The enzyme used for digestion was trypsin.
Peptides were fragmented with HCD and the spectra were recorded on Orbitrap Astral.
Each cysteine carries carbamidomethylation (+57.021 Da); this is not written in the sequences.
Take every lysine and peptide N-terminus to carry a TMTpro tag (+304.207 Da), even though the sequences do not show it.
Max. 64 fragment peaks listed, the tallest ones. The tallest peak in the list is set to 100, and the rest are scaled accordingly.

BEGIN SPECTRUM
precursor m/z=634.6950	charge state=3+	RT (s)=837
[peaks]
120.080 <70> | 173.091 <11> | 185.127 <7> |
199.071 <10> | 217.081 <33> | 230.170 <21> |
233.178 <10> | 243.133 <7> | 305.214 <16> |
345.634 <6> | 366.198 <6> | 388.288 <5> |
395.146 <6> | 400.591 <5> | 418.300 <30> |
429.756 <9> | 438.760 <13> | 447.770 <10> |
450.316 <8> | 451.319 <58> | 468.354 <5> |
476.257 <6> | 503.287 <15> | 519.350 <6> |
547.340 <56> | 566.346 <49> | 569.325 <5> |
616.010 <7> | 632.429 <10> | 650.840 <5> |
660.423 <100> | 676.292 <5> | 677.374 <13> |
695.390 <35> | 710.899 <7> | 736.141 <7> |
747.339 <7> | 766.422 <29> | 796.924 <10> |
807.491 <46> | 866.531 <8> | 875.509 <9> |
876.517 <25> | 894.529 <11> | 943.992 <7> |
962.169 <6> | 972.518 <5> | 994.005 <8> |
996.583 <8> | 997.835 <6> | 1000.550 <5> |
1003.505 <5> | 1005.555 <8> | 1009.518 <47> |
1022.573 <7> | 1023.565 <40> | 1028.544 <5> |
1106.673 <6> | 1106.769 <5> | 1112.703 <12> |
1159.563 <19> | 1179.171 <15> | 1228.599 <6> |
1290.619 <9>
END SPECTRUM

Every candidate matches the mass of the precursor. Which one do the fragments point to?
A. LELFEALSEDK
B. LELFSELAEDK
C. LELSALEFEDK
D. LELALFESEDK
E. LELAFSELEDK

Candidate B: LELFSELAEDK. How many b and y ions match? 7 for A, 10 for B, 6 for C, 6 for D and 6 for E.

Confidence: confident, 99%
Annotation: 451.319 [y1], 566.346 [y2], 695.390 [y3], 766.422 [y4], 418.300 [b1], 547.340 [b2], 660.423 [b3], 807.491 [b4], 894.529 [b5], 1023.565 [b6], 677.374 [y3-18], 876.517 [b5-18], 1005.555 [b6-18], 519.350 [a2], 632.429 [a3], 866.531 [a5], 185.127 [int. LA], 199.071 [int. SE-18], 217.081 [int. SE], 243.133 [int. EL], 120.080 [imm F], 305.214 [cleaved tag]